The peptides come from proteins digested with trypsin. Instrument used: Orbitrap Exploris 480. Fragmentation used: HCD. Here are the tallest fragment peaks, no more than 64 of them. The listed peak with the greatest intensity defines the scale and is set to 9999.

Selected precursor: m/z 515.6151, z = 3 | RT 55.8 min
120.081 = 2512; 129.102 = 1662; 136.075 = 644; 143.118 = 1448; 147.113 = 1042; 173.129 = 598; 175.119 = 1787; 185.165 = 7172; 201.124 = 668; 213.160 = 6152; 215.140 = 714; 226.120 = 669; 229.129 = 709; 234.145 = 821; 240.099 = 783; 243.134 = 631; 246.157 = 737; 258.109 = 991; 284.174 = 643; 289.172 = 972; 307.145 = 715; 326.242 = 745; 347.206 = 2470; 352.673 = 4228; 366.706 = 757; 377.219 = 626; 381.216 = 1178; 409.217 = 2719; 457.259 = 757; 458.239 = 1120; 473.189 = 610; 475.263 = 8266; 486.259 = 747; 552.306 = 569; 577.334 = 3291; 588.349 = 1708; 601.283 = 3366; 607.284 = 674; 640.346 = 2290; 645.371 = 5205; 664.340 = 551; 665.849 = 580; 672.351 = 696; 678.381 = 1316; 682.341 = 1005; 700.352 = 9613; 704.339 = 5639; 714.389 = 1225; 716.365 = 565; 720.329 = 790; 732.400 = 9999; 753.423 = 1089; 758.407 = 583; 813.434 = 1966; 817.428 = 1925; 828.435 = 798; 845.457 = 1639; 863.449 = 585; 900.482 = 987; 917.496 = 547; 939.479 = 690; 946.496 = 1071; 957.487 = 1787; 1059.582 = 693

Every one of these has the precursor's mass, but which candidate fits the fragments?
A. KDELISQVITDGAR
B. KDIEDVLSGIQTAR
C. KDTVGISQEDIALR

Answer: B
Matching the b and y ions to the spectrum gives 6 for A, 15 for B and 1 for C.

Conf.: secure
Peak identities: 175.119 -> y(1) | 246.157 -> y(2) | 347.206 -> y(3) | 475.263 -> y(4) | 588.349 -> y(5) | 645.371 -> y(6) | 732.400 -> y(7) | 366.706 -> y(7)++ | 1059.582 -> y(10) | 486.259 -> b(4) | 601.283 -> b(5) | 700.352 -> b(6) | 813.434 -> b(7) | 900.482 -> b(8) | 957.487 -> b(9) | 229.129 -> y(2)-NH3 | 457.259 -> y(4)-H2O | 458.239 -> y(4)-NH3 | 714.389 -> y(7)-H2O | 226.120 -> b(2)-H2O | 682.341 -> b(6)-H2O | 939.479 -> b(9)-H2O | 173.129 -> int. LS-CO | 185.165 -> int. VL-CO | 201.124 -> int. LS | 213.160 -> int. VL | 215.140 -> int. IE-CO | 243.134 -> int. IE | 473.189 -> int. DIED